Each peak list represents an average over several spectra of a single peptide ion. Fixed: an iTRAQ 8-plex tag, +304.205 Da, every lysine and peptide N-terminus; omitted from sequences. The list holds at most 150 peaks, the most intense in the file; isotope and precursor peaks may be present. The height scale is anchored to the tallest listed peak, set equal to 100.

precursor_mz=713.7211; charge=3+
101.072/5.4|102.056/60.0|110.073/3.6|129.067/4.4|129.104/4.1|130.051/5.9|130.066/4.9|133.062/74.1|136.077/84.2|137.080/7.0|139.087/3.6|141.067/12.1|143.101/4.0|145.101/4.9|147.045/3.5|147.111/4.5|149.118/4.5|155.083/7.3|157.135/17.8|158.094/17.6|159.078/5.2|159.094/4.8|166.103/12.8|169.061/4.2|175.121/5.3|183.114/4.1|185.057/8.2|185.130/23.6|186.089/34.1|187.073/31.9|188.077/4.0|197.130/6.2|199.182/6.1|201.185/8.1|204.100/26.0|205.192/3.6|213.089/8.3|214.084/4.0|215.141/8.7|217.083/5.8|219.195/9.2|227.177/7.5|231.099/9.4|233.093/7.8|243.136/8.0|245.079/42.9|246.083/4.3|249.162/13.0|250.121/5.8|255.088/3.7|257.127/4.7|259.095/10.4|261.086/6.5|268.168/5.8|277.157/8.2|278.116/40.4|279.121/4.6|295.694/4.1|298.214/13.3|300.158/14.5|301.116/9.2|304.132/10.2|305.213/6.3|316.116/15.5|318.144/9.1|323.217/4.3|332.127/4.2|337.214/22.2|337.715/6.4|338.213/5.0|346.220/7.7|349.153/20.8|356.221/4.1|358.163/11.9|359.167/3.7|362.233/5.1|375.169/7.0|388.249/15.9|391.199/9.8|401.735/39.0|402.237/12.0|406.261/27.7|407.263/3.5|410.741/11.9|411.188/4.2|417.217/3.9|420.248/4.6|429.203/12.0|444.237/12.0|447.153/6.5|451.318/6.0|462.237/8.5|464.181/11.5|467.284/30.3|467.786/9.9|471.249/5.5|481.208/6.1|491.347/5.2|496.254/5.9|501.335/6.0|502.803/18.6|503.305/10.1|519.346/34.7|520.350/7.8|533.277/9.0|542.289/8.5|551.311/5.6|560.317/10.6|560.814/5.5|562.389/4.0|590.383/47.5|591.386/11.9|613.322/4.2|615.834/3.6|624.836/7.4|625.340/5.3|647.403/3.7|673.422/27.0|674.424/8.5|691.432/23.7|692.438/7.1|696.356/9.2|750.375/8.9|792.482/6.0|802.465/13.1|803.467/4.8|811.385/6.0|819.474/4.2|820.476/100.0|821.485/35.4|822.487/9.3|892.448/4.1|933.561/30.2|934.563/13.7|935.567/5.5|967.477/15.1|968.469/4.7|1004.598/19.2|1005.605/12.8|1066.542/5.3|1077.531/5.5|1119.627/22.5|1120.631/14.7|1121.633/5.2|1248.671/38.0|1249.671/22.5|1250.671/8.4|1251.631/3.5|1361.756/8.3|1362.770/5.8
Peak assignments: 133.062: y_1 +N; 204.100: y_2 +A; 318.144: y_3 +N; 481.208: y_4 +Y; 406.261: b_1 +T; 519.346: b_2 +L; 590.383: b_3 +A; 691.432: b_4 +T; 820.476: b_5 +E; 933.561: b_6 +L; 1004.598: b_7 +A; 1119.627: b_8 +D; 1248.671: b_9 +E; 1361.756: b_10 +L; 186.089: y_2-18; 187.073: y_2-17; 301.116: y_3-17; 464.181: y_4-17; 501.335: b_2-18; 673.422: b_4-18; 802.465: b_5-18; 491.347: a_2; 562.389: a_3; 792.482: a_5; 157.135: LA-28 internal; 185.130: LA internal; 199.182: LL-28 internal; 213.089: TE-18 internal; 215.141: EL-28 internal; 217.083: DE-28 internal; 227.177: LL internal; 231.099: TE internal; 243.136: EL internal; 245.079: DE internal; 249.162: IY-28 internal; 250.121: YN-28 internal; 277.157: IY internal; 278.116: YN internal; 298.214: LLA internal; 300.158: LAD internal; 316.116: ADE internal; 338.213: ELL-18 internal; 349.153: YNA internal; 356.221: ELL internal; 358.163: DEL internal; 391.199: IYN internal; 429.203: ELAD internal; 462.237: AIYN internal; 471.249: DELL internal; 102.056: immonium E; 136.077: immonium Y; 305.213: tag ion; 137.080: immonium Y 13C; 188.077: y_2-17 13C; 246.083: DE internal 13C; 279.121: YN internal 13C; 359.167: DEL internal 13C; 407.263: b_1 13C; 520.350: b_2 13C; 591.386: b_3 13C; 674.424: b_4-18 13C; 692.438: b_4 13C; 803.467: b_5-18 13C; 821.485: b_5 13C; 822.487: b_5 13C2; 934.563: b_6 13C; 935.567: b_6 13C2; 1005.605: b_7 13C; 1120.631: b_8 13C; 1121.633: b_8 13C2; 1249.671: b_9 13C; 1250.671: b_9 13C2; 1362.770: b_10 13C
Best match: TLATELADELLAIYNAN (very strong, 99%)
Formula: C88[13C]7H155N22[15N]O32
Intensity explained: 68%
Cleavages seen: 14 of 16
Source protein: Aminopeptidase N (pepN, P04825)
Organism: Escherichia coli

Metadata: Sampled organism(s): Escherichia coli. MS2 fragmentation method: HCD.